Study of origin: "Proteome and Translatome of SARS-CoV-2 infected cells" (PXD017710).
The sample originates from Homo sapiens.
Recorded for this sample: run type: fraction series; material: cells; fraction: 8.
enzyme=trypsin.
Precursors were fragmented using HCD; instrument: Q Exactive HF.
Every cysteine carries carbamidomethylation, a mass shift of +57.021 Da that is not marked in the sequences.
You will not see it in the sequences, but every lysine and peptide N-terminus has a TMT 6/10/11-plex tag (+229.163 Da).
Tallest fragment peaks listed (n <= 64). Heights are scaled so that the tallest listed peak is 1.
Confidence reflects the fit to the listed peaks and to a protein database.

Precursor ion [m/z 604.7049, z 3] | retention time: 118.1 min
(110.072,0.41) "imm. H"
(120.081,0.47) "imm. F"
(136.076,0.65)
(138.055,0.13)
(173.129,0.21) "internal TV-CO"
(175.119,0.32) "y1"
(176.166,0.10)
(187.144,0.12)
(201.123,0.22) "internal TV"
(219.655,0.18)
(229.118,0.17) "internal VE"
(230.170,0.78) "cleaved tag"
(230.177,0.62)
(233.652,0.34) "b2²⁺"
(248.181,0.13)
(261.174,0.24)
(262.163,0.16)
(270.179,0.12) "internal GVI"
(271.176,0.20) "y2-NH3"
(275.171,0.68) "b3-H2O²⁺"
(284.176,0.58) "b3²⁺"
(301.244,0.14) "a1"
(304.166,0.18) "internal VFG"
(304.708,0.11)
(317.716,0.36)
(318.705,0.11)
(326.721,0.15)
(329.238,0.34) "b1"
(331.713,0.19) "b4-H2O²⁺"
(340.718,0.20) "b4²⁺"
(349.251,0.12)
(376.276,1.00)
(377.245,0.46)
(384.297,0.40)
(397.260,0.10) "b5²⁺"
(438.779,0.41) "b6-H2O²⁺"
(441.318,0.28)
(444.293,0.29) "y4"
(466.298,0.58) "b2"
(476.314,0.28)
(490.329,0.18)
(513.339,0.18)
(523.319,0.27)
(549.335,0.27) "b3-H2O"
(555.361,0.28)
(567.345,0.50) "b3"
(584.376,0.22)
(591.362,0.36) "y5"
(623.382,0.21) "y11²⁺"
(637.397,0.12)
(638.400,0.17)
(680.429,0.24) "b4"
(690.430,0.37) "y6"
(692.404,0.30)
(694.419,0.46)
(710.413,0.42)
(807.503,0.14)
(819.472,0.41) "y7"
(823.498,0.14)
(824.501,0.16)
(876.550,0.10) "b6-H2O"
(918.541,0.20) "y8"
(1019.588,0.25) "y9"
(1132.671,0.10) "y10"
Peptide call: VHTLLTVEVFGVIR
Certainty: near certain
Mods: only the fixed ones; Explained intensity: 53%; Backbone bonds with an ion: 11 of 13; From protein: Splicing factor 3B subunit 3 (SF3B3, Q15393); Position in protein: 50-63; Observed mass: 1811.093 Da